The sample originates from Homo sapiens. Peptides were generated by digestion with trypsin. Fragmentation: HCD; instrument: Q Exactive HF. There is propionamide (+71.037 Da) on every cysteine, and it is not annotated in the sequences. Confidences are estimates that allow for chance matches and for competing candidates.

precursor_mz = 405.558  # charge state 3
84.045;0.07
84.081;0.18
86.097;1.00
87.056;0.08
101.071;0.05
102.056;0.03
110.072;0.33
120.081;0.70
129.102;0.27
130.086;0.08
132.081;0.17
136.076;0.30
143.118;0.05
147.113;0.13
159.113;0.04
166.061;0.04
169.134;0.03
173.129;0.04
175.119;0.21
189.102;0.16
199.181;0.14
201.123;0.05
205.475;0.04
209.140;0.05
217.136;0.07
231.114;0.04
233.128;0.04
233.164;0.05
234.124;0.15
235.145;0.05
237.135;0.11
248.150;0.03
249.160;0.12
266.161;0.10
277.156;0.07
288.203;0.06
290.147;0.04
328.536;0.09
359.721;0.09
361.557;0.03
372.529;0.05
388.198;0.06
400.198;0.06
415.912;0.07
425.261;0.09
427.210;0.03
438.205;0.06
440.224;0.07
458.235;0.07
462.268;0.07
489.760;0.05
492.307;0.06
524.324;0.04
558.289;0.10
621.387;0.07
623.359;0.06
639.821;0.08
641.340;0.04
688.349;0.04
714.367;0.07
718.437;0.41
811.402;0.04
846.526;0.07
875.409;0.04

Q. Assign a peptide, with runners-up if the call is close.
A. LIISM[Oxidation]TLHDR, probability 95%

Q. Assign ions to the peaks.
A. 86.097 [imm L/I]; 110.072 [imm H]; 175.119 [y1]; 199.181 [a2]; 290.147 [y2]; 427.210 [y3]; 438.205 [y7(2+)]; 641.340 [y5]; 875.409 [y7]

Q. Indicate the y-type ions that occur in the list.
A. y1, y2, y3, y5 and y7.